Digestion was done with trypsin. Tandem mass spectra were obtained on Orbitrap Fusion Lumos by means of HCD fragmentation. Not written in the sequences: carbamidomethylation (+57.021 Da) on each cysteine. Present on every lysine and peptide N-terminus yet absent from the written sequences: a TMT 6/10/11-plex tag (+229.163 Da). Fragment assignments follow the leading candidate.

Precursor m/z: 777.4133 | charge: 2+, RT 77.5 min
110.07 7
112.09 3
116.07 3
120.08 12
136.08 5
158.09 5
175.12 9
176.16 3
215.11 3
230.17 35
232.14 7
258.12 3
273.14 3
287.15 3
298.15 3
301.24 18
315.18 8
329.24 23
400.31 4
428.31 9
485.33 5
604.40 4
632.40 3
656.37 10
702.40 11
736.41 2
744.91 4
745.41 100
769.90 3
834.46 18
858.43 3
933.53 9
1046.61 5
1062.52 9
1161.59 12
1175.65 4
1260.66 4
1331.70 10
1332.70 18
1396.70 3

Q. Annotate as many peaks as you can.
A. 175.12: y1, 232.14: y2, 329.24: b1, 428.31: b2, 485.33: b3, 632.40: b4, 834.46: b6, 933.53: b7, 1046.61: b8, 1175.65: b9, 158.09: y1-NH3, 215.11: y2-NH3, 315.18: y3-CH4SO, 656.37: y6-CH4SO, 858.43: y8-CH4SO, 1062.52: y10-CH4SO, 1161.59: y11-CH4SO, 301.24: a1, 400.31: a2, 604.40: a4, 745.41: precursor-CH4SO++, 112.09: imm(R-NH3), 120.08: imm(F), 230.17: whole tag

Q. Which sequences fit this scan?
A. VVGFSDVLEM(ox)GR (prob. 99%)

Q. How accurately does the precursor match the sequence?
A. m/z calculated: 777.4134. Resulting error: -0.1 ppm.

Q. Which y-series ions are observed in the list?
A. y1 and y2.

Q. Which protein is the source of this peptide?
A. Long-chain-fatty-acid CoA ligase (Synpcc7942_0918, Q31PS1), residues 179 to 190; the same sequence is also encoded elsewhere (other genes: 1).